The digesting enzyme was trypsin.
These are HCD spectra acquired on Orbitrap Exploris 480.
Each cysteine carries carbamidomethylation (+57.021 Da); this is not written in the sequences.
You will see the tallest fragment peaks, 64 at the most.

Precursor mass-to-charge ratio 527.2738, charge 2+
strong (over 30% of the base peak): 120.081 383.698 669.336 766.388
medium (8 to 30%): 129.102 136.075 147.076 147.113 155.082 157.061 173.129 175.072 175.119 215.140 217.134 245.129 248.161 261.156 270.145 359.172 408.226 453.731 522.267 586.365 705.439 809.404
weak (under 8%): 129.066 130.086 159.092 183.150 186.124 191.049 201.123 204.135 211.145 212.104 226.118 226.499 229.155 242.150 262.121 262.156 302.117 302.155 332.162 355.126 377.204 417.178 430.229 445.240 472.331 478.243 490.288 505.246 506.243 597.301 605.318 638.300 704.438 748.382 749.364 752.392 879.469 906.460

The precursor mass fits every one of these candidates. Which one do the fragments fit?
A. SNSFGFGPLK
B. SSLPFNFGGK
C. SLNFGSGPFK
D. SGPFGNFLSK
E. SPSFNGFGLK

Best fit: B
Ion types: b and y; matched: 1 for A, 10 for B, 2 for C, 1 for D and 2 for E.

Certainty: secure, 99%
Peak labels: 120.08 -> Imm-F | 129.10 -> y1-18 | 130.09 -> y1-17 | 147.08 -> a2 | 147.11 -> y1 | 157.06 -> b2-18 | 173.13 -> internal SL-28 | 175.07 -> b2 | 183.15 -> internal LP-28 | 186.12 -> y2-18 | 201.12 -> internal SL | 204.14 -> y2 | 211.15 -> internal LP | 217.13 -> internal PF-28 | 245.13 -> internal PF | 261.16 -> y3 | 262.12 -> internal FN | 270.15 -> b3-18 | 359.17 -> internal PFN | 383.70 -> y7^2 | 408.23 -> y4 | 505.25 -> y5-17 | 506.24 -> internal PFNF | 522.27 -> y5 | 669.34 -> y6 | 749.36 -> y7-17 | 766.39 -> y7 | 879.47 -> y8